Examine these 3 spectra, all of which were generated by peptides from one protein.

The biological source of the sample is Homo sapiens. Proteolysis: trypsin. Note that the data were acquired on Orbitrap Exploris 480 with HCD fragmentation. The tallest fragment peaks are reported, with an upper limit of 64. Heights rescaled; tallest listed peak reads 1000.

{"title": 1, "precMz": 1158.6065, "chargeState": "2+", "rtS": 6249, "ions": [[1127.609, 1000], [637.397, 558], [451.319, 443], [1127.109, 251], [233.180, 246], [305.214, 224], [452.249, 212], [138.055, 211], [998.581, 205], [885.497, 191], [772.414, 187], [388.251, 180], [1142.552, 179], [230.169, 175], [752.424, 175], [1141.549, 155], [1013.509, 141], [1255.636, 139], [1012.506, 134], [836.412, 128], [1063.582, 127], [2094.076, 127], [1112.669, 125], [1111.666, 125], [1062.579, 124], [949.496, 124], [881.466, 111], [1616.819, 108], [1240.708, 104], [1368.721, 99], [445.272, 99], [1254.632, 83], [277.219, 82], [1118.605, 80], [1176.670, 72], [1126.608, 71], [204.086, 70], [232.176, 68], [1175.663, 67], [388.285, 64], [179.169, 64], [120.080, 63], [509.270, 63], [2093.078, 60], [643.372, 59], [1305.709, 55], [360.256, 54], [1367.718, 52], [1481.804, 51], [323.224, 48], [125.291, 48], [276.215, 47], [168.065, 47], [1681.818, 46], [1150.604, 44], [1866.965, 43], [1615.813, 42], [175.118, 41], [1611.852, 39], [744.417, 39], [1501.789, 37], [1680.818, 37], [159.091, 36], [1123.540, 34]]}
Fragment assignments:
m/z 451.32: y(1)
m/z 637.40: y(2)
m/z 752.42: y(3)
m/z 881.47: y(4)
m/z 1012.51: y(5)
m/z 1141.55: y(6)
m/z 1254.63: y(7)
m/z 1367.72: y(8)
m/z 452.25: b(1)
m/z 509.27: b(2)
m/z 836.41: b(5)
m/z 949.50: b(6)
m/z 1062.58: b(7)
m/z 1175.66: b(8)
m/z 1123.54: y(6)-H2O
m/z 445.27: b(2)-CH4SO
m/z 643.37: b(4)-CH4SO
m/z 772.41: b(5)-CH4SO
m/z 885.50: b(6)-CH4SO
m/z 998.58: b(7)-CH4SO
m/z 1111.67: b(8)-CH4SO
m/z 1240.71: b(9)-CH4SO
m/z 1615.81: b(12)-CH4SO
m/z 1126.61: precursor-CH4SO++
m/z 159.09: imm W
m/z 305.21: intact tag
m/z 1013.51: y(5) M+1
m/z 1063.58: b(7) M+1
m/z 1112.67: b(8)-CH4SO M+1
m/z 1142.55: y(6) M+1
m/z 1176.67: b(8) M+1
Hits:
- [+304.2071]-M[+15.9949]GPTELLIEMEDWK[+304.2071] (99%)

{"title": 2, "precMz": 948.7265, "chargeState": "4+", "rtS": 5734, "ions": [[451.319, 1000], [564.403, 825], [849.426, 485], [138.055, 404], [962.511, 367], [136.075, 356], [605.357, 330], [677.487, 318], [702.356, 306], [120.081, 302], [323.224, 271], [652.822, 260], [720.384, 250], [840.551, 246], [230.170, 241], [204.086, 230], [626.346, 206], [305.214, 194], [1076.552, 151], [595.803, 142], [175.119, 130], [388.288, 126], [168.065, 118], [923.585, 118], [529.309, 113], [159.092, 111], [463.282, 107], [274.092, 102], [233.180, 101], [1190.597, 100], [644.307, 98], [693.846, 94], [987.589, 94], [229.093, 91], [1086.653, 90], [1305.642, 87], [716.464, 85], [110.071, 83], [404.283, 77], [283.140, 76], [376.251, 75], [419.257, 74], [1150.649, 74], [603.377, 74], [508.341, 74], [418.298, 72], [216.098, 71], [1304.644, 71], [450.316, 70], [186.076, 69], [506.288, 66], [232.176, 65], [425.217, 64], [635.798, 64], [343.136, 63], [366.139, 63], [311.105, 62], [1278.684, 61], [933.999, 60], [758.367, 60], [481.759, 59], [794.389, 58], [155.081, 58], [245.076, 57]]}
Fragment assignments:
m/z 451.32: y(1)
m/z 564.40: y(2)
m/z 677.49: y(3)
m/z 840.55: y(4)
m/z 987.59: y(5)
m/z 1150.65: y(6)
m/z 419.26: b(1)
m/z 506.29: b(2)
m/z 605.36: b(3)
m/z 720.38: b(4)
m/z 849.43: b(5)
m/z 962.51: b(6)
m/z 1076.55: b(7)
m/z 1190.60: b(8)
m/z 1304.64: b(9)
m/z 923.59: y(5)-CH4SO
m/z 1086.65: y(6)-CH4SO
m/z 216.10: internal SQ
m/z 229.09: internal NN
m/z 245.08: internal DE
m/z 311.11: internal YM[+15.9949]
m/z 343.14: internal NNN
m/z 120.08: imm F
m/z 136.08: imm Y
m/z 305.21: intact tag
m/z 1305.64: b(9) M+1
Hits:
- [+304.2071]-NSVDELNNNVEAVSQTSSSSFQYM[+15.9949]YLLK[+304.2071] (99%)

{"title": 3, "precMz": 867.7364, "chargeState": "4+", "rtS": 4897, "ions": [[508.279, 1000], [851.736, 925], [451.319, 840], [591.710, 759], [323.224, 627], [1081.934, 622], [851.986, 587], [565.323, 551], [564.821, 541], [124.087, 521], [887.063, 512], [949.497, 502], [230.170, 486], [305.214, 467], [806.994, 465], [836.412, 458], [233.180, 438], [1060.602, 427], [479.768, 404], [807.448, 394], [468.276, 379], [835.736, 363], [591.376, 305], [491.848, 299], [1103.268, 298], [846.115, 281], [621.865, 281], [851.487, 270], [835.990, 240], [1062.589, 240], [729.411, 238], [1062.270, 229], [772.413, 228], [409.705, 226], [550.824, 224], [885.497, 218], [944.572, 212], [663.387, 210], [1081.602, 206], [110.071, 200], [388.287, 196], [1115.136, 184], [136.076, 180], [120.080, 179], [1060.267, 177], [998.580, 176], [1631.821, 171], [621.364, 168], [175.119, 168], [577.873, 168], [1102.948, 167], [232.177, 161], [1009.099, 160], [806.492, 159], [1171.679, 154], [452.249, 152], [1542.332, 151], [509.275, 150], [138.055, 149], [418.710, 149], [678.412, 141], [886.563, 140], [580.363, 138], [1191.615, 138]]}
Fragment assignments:
m/z 451.32: y(1)
m/z 491.85: y(3)++
m/z 577.87: y(5)++
m/z 887.06: y(7)++
m/z 591.71: y(7)+++
m/z 944.57: y(8)++
m/z 1009.10: y(9)++
m/z 452.25: b(1)
m/z 509.28: b(2)
m/z 836.41: b(5)
m/z 949.50: b(6)
m/z 1062.59: b(7)
m/z 772.41: b(5)-CH4SO
m/z 885.50: b(6)-CH4SO
m/z 998.58: b(7)-CH4SO
m/z 1631.82: b(12)-CH4SO
m/z 851.74: precursor-CH4SO++++
m/z 305.21: intact tag
m/z 851.99: precursor-CH4SO++++ M+1
Hits:
- [+304.2071]-M[+15.9949]GPTELLIEM[+15.9949]EDWK[+304.2071]GDK[+304.2071]VK[+304.2071] (99%)

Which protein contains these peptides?
Fibrinogen beta chain (FGB, P02675).

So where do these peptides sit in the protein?
NSVDELNNNVEAVSQTSSSSFQYMYLLK (125-152), MGPTELLIEMEDWK (335-348), MGPTELLIEMEDWKGDKVK (335-353).

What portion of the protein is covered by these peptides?
10% (47 of 491 residues).